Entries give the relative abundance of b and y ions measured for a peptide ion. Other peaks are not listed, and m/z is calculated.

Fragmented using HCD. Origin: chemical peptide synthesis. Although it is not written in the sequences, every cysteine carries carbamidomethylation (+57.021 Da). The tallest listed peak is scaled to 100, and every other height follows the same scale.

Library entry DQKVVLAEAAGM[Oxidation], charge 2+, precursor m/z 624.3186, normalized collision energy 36
m/z:166.053; int:97; id:y1
m/z:223.075; int:100; id:y2
m/z:244.093; int:15; id:b2
m/z:294.112; int:30; id:y3
m/z:365.149; int:16; id:y4
m/z:372.188; int:9; id:b3
m/z:442.248; int:5; id:b8^2
m/z:471.256; int:23; id:b4
m/z:477.766; int:2; id:b9^2
m/z:494.192; int:4; id:y5
m/z:565.229; int:5; id:y6
m/z:566.805; int:1; id:y11^2
m/z:570.325; int:14; id:b5
m/z:678.313; int:2; id:y7
m/z:683.409; int:8; id:b6
m/z:754.446; int:9; id:b7
m/z:883.488; int:6; id:b8
m/z:954.525; int:5; id:b9
m/z:1025.563; int:3; id:b10

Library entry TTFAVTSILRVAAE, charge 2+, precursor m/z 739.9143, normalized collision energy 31
m/z:148.060; int:20; id:y1
m/z:203.103; int:19; id:b2
m/z:219.098; int:15; id:y2
m/z:350.171; int:17; id:b3
m/z:421.208; int:36; id:b4
m/z:520.277; int:11; id:b5
m/z:545.304; int:20; id:y5
m/z:545.816; int:11; id:b10^2
m/z:658.388; int:23; id:y6
m/z:771.472; int:18; id:y7
m/z:858.504; int:39; id:y8
m/z:959.552; int:100; id:y9
m/z:1058.620; int:33; id:y10
m/z:1090.625; int:6; id:b10
m/z:1129.658; int:27; id:y11
m/z:1189.694; int:7; id:b11
m/z:1260.731; int:7; id:b12
m/z:1276.726; int:13; id:y12

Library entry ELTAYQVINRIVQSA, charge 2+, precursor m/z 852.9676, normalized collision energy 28
m/z:177.087; int:19; id:y2
m/z:243.134; int:21; id:b2
m/z:305.146; int:79; id:y3
m/z:344.182; int:19; id:b3
m/z:404.214; int:16; id:y4
m/z:415.219; int:22; id:b4
m/z:578.282; int:14; id:b5
m/z:594.822; int:86; id:b10^2
m/z:651.364; int:11; id:b11^2
m/z:673.399; int:34; id:y6
m/z:700.898; int:15; id:b12^2
m/z:706.341; int:18; id:b6
m/z:787.442; int:66; id:y7
m/z:788.446; int:11; id:y14^2
m/z:805.409; int:21; id:b7
m/z:808.444; int:27; id:b14^2
m/z:900.526; int:93; id:y8
m/z:918.493; int:10; id:b8
m/z:999.595; int:66; id:y9
m/z:1127.653; int:86; id:y10
m/z:1188.637; int:19; id:b10
m/z:1290.716; int:62; id:y11
m/z:1301.721; int:58; id:b11
m/z:1361.754; int:21; id:y12
m/z:1400.790; int:100; id:b12

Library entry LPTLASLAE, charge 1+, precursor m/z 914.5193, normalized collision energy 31
m/z:211.144; int:18; id:b2
m/z:219.098; int:12; id:y2
m/z:312.192; int:100; id:b3
m/z:332.182; int:5; id:y3
m/z:419.214; int:4; id:y4
m/z:425.276; int:41; id:b4
m/z:496.313; int:59; id:b5
m/z:583.345; int:61; id:b6
m/z:603.335; int:7; id:y6
m/z:696.429; int:22; id:b7
m/z:767.466; int:14; id:b8
m/z:801.435; int:11; id:y8

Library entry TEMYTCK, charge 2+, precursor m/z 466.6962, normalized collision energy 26
m/z:147.113; int:3; id:y1
m/z:231.098; int:64; id:b2
m/z:286.131; int:2; id:y4^2
m/z:307.143; int:15; id:y2
m/z:351.651; int:3; id:y5^2
m/z:362.138; int:5; id:b3
m/z:408.191; int:23; id:y3
m/z:571.254; int:33; id:y4
m/z:702.295; int:100; id:y5
m/z:831.338; int:12; id:y6

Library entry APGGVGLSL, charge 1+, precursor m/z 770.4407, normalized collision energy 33
m/z:132.102; int:1; id:y1
m/z:169.097; int:24; id:b2
m/z:219.134; int:33; id:y2
m/z:226.119; int:10; id:b3
m/z:283.140; int:76; id:b4
m/z:332.218; int:5; id:y3
m/z:382.208; int:100; id:b5
m/z:389.239; int:4; id:y4
m/z:439.230; int:56; id:b6
m/z:488.308; int:8; id:y5
m/z:545.329; int:4; id:y6
m/z:552.314; int:57; id:b7
m/z:602.351; int:5; id:y7
m/z:639.346; int:20; id:b8
m/z:699.404; int:63; id:y8

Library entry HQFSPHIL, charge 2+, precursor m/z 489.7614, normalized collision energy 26
m/z:245.186; int:8; id:y2
m/z:266.125; int:11; id:b2
m/z:367.672; int:100; id:b6^2
m/z:382.245; int:2; id:y3
m/z:413.193; int:2; id:b3
m/z:421.232; int:1; id:y7^2
m/z:424.214; int:27; id:b7^2
m/z:479.298; int:7; id:y4
m/z:500.225; int:4; id:b4
m/z:566.330; int:2; id:y5
m/z:597.278; int:6; id:b5
m/z:713.398; int:8; id:y6
m/z:734.337; int:19; id:b6
m/z:841.457; int:5; id:y7

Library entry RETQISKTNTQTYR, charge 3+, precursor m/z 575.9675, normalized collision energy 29
m/z:472.762; int:67; id:b8^2
m/z:515.257; int:67; id:b4
m/z:567.289; int:33; id:y4
m/z:628.341; int:100; id:b5
m/z:668.336; int:67; id:y5
m/z:715.373; int:67; id:b6
m/z:782.379; int:67; id:y6
m/z:843.468; int:33; id:b7
m/z:883.427; int:100; id:y7

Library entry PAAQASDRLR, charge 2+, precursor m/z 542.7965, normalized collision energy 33
m/z:169.097; int:85; id:b2
m/z:175.119; int:100; id:y1
m/z:240.134; int:45; id:b3
m/z:368.193; int:29; id:b4
m/z:444.304; int:72; id:y3
m/z:458.752; int:39; id:y8^2
m/z:494.270; int:49; id:y9^2
m/z:641.289; int:45; id:b7
m/z:717.400; int:22; id:y6

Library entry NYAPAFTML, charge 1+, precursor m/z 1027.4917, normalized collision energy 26
m/z:263.142; int:3; id:y2
m/z:278.114; int:12; id:b2
m/z:349.151; int:17; id:b3
m/z:364.190; int:1; id:y3
m/z:446.203; int:2; id:b4
m/z:511.258; int:4; id:y4
m/z:517.241; int:5; id:b5
m/z:664.309; int:13; id:b6
m/z:679.348; int:100; id:y6
m/z:750.385; int:20; id:y7
m/z:765.357; int:12; id:b7
m/z:896.397; int:6; id:b8

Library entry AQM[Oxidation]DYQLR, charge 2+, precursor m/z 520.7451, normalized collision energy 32
m/z:175.119; int:22; id:y1
m/z:200.103; int:55; id:b2
m/z:288.203; int:18; id:y2
m/z:347.138; int:4; id:b3
m/z:416.262; int:25; id:y3
m/z:421.197; int:5; id:y6^2
m/z:462.165; int:3; id:b4
m/z:485.227; int:5; id:y7^2
m/z:579.325; int:51; id:y4
m/z:694.352; int:79; id:y5
m/z:841.387; int:100; id:y6
m/z:969.446; int:2; id:y7